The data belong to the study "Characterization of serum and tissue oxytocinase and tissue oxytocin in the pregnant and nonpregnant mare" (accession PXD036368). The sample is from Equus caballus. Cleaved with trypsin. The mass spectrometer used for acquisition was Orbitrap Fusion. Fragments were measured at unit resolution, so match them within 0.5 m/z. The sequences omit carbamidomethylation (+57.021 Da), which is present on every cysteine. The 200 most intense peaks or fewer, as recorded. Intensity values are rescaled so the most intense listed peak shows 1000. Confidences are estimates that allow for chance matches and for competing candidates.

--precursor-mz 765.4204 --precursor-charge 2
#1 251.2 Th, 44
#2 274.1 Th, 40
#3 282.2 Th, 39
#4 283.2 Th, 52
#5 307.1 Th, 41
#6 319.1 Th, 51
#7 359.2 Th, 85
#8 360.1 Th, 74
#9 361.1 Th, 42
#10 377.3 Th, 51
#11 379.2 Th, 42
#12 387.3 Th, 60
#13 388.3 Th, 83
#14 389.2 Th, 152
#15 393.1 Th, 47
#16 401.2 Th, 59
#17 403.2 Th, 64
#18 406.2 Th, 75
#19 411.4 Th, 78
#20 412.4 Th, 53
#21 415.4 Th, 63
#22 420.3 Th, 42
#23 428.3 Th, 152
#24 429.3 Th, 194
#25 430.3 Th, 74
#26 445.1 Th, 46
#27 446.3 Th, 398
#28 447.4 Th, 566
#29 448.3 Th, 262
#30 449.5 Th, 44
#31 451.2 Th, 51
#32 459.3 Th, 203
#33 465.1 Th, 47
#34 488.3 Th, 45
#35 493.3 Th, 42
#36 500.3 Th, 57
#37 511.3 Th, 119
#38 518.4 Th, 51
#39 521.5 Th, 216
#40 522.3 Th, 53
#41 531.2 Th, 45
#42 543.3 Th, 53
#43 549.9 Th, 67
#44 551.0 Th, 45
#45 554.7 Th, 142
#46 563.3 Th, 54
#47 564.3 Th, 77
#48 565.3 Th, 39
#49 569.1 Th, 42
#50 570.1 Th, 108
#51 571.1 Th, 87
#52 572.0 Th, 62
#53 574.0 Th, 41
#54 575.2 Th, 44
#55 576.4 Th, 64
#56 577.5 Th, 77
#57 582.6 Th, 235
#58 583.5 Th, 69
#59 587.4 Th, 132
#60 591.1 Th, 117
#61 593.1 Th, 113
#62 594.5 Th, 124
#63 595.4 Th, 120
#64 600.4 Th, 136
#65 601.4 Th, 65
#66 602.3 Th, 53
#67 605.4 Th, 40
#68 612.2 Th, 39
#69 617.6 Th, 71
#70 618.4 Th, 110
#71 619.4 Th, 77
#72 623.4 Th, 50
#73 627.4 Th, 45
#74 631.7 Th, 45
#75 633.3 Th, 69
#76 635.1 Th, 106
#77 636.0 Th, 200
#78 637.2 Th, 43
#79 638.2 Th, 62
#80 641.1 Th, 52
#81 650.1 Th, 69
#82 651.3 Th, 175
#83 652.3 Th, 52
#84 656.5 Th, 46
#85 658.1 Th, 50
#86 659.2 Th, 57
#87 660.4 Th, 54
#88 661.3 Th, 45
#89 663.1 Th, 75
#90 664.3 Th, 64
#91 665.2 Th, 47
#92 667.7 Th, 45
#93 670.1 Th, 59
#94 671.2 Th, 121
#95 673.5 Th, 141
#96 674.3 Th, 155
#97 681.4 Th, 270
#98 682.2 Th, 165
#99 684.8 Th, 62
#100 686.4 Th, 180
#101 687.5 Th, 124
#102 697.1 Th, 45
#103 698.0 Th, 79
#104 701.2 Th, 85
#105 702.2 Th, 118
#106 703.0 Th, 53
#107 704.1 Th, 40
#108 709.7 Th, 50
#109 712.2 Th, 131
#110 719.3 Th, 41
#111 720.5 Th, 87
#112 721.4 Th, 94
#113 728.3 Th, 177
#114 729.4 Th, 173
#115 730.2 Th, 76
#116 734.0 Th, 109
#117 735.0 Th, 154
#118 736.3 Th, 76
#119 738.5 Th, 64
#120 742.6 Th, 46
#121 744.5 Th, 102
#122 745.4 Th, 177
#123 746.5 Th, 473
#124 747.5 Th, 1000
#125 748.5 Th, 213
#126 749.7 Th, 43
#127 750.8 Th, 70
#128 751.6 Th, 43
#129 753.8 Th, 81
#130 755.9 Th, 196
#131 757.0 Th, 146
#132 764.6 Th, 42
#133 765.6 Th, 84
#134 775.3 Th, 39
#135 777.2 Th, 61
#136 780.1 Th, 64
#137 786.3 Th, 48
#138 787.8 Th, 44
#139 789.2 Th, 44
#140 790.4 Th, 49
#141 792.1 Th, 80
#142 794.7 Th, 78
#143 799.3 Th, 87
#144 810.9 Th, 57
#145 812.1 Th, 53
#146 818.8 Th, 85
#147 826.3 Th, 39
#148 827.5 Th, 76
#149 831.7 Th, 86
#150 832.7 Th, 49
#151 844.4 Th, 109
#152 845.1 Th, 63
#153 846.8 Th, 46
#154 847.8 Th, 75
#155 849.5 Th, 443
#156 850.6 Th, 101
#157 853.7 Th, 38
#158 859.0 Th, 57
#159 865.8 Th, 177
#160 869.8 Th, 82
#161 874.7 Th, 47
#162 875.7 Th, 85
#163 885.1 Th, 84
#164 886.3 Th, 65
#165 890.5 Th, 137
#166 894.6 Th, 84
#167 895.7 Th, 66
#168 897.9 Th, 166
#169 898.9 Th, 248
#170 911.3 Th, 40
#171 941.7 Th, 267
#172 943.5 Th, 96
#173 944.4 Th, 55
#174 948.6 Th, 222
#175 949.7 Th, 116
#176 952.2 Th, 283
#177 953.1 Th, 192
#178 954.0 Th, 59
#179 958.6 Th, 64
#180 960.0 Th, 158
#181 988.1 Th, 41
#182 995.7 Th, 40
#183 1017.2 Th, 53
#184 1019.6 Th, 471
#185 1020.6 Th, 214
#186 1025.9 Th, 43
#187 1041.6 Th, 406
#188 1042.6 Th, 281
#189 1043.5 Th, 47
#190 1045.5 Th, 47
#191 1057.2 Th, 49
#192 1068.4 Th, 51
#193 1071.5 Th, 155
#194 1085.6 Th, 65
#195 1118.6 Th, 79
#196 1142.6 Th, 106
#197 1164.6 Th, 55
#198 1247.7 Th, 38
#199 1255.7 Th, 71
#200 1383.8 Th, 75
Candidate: GPQEVAVYVQALQK (confidence 0.99)
PTMs: none; Formula: C69H112N18O21; Theoretical neutral mass: 1528.8249 Da; Matched intensity: 17%; Cleavages seen: 10 of 13; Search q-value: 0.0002; Protein: Early endosome antigen 1 (EEA1, A0A3Q2IC79); Position in protein: 320-333; Observed mass: 1528.826 Da; Residues whose order the peaks leave open: G1-Q3, E4-V5
What each peak is: 283.2 b3, 388.3 y3, 459.3 y4, 493.3 b5-18, 511.3 b5, 564.3 b6-18, 587.4 y5, 681.4 b7, 686.4 y6, 844.4 b8, 849.5 y7, 850.6 y7 iso1, 943.5 b9, 944.4 b9 iso1, 948.6 y8, 949.7 y8 iso1, 1019.6 y9, 1020.6 y9 iso1, 1071.5 b10, 1142.6 b11, 1247.7 y11, 1255.7 b12, 1383.8 b13